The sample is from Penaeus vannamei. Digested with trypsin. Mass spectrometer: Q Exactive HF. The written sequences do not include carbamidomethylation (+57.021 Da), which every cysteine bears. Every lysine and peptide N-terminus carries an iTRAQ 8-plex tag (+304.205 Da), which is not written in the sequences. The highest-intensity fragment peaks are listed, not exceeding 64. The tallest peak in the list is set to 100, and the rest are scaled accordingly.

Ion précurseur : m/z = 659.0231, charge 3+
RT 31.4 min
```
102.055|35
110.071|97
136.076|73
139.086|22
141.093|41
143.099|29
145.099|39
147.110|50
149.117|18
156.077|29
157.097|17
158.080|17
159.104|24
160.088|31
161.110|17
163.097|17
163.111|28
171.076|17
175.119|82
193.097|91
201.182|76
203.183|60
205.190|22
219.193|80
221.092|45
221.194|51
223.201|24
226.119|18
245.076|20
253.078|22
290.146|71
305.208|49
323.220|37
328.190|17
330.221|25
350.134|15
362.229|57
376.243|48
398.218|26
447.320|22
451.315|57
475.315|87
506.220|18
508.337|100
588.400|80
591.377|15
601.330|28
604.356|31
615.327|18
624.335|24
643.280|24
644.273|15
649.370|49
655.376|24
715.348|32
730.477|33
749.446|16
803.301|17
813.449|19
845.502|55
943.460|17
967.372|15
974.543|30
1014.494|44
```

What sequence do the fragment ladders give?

Given a precursor m/z of 659.0231 and a charge of 3+, the neutral mass equals 1974.047 Da.

y ladder as read from the C-terminus, with water plus a proton (19.018) as the base:
y1 451.315: +432.297 = K(+304.21)
y2 508.337: +57.022 = G
y3 655.376: +147.039 = M(+15.99)
y5 813.449: +158.073 = a mass that would fit A + S, or G + T
What remains between the final y ion and the whole peptide (MH+)? 1161.61 = a gap (residues unknown)

Starting from a proton (1.007), the b series reads from the N-terminus:
b1 362.229: +361.222 = G with the terminal +304.21
b2 475.315: +113.086 = L/I
b3 588.400: +113.085 = L/I
b5 730.477: +142.077 = tentatively A + A
b6 845.502: +115.025 = D
b7 974.543: +129.041 = E

Joining the ladders at b 974.543 and y 813.449: 188.07 = a mass that would fit G + M, or S + T

The steps fix GLL{142.077}DE{188.07}{158.073}M[+15.9949]GK, where a mass stands for residues that they leave open. Mass does not tell L from I, so L stands for either.

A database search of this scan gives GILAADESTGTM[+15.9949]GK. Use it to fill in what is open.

Gap 142.077 -> AA (142.074)
Gap 188.07 -> ST (188.080)
Gap 158.073 -> GT (158.069)
Peptide mass: 1974.055 Da (calculated).

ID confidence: 0.99
Matched peaks: 451.315 [y1] | 508.337 [y2] | 655.376 [y3] | 328.190 [y3^2+] | 813.449 [y5] | 362.229 [b1] | 475.315 [b2] | 588.400 [b3] | 730.477 [b5] | 845.502 [b6] | 974.543 [b7] | 591.377 [y3-CH4SO] | 749.446 [y5-CH4SO] | 398.218 [y5-H2O^2+] | 447.320 [a2] | 102.055 [E immonium]